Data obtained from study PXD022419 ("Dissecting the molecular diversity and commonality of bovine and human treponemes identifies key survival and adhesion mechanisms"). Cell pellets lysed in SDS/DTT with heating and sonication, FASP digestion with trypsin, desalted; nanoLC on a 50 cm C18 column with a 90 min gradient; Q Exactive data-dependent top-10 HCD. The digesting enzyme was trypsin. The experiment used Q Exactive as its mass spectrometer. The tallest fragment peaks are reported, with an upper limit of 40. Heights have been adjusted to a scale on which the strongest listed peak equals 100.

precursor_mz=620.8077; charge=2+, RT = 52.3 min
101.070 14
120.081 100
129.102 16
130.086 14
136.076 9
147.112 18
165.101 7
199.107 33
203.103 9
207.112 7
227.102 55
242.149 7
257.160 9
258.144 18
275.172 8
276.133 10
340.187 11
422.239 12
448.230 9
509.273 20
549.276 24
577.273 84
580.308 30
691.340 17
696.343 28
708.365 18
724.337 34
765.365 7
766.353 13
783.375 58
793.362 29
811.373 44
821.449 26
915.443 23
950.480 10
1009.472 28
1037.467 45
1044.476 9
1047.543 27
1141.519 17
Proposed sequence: VPETIDEFYK
Chance of being right: 90%
Mass error: -1.2 ppm; Share of listed intensity explained: 23%; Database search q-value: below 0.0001; Precursor neutral mass: 1239.601 Da; Stretches of unproven order: T4-Y9
What each peak is:
101.070 14 n/a
120.081 100 immonium F
129.102 16 y1-H2O
130.086 14 y1-NH3
136.076 9 immonium Y
147.112 18 y1
165.101 7 n/a
199.107 33 n/a
203.103 9 n/a
207.112 7 n/a
227.102 55 n/a
242.149 7 n/a
257.160 9 n/a
258.144 18 n/a
275.172 8 n/a
276.133 10 n/a
340.187 11 n/a
422.239 12 n/a
448.230 9 n/a
509.273 20 n/a
549.276 24 n/a
577.273 84 n/a
580.308 30 n/a
691.340 17 n/a
696.343 28 n/a
708.365 18 n/a
724.337 34 n/a
765.365 7 n/a
766.353 13 b7-H2O
783.375 58 n/a
793.362 29 n/a
811.373 44 n/a
821.449 26 n/a
915.443 23 y7
950.480 10 n/a
1009.472 28 n/a
1037.467 45 n/a
1044.476 9 y8
1047.543 27 n/a
1141.519 17 y9
Probable co-eluting peptide: RFGSEFSPELQASFQK, charge 3, m/z 619.98; its peaks: y2 275.17, y3 422.24, b4 448.23, y4 509.27, b5 577.27, y5 580.31, y6 708.37, b6 724.34, b7 811.37, y7 821.45, b9 1037.47, y9 1047.54